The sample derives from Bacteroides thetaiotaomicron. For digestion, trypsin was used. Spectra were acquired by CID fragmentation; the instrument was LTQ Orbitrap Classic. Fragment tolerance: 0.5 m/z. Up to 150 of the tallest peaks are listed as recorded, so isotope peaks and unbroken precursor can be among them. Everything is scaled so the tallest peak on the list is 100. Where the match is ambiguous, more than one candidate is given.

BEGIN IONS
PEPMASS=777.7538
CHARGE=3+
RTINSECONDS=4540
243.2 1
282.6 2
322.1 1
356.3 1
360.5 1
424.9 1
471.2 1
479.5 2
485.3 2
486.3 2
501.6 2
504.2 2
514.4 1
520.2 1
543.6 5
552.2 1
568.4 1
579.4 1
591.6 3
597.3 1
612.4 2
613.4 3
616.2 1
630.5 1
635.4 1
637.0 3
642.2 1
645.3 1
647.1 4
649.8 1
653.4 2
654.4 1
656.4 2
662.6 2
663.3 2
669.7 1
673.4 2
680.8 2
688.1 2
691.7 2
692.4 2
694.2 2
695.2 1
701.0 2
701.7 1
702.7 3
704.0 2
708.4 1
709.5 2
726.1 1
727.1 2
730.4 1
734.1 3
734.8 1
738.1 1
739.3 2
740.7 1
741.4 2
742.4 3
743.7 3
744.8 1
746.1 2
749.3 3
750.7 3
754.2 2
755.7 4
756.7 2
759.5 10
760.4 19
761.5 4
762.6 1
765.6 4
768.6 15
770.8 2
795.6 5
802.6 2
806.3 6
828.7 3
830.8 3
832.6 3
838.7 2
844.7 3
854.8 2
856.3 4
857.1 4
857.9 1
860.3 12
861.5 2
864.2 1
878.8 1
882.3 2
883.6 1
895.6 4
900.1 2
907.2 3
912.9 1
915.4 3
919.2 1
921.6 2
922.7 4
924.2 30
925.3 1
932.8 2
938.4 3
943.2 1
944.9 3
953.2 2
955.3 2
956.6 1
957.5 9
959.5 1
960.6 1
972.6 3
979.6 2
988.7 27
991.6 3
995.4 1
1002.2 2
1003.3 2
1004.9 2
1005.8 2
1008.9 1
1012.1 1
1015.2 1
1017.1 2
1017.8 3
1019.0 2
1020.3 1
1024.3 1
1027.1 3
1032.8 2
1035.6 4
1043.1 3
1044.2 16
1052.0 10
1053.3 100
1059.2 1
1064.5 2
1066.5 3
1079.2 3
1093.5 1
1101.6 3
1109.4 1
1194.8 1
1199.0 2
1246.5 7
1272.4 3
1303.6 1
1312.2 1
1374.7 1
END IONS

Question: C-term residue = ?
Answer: The residue is lysine (K).

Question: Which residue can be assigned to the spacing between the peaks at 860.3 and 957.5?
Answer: The spacing comes out at 97.2. That corresponds to proline (P), residue mass 97.1.

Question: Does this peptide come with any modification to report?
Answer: No.

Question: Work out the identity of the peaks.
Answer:
860.3 y7
957.5 y8 +P
895.6 y15++
924.2 y16++ +G
988.7 y17++ +E
1053.3 y18++ +E
613.4 b6
1246.5 b11
1002.2 b9-H2O
1044.2 y18-H2O++ or y18-NH3++

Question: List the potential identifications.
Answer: {"LLEEGAEDYILKPFNPLELK": "firm, 99%"}

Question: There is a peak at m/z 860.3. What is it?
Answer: Ion y7 is the peak at m/z 860.3: the last 7 residues (FNPLELK), charge 1+.